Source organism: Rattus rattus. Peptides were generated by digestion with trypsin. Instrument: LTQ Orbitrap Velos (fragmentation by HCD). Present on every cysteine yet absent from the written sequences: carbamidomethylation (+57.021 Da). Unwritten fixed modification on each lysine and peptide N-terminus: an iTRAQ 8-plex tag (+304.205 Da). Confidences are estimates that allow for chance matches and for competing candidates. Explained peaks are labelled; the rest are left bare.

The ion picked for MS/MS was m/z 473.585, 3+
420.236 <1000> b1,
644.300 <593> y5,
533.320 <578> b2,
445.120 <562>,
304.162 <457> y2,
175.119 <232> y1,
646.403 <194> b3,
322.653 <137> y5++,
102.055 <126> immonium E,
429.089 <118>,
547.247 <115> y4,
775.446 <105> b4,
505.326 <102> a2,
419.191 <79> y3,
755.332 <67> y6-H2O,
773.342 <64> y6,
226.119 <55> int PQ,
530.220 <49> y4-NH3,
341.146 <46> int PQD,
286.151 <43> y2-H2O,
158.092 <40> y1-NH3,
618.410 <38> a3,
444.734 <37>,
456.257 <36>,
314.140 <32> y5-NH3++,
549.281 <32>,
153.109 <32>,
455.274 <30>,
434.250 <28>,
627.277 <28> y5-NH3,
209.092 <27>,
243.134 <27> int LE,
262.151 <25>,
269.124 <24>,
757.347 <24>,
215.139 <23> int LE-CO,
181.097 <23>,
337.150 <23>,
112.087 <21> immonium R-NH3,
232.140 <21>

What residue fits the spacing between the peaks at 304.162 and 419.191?
For a gap of 115.029, the match is aspartate (D), with residue mass 115.027.

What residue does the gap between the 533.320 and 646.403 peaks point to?
A gap of 113.083 fits leucine or isoleucine (L/I), residue mass 113.084.

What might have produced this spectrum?
DILEPQDER (very high)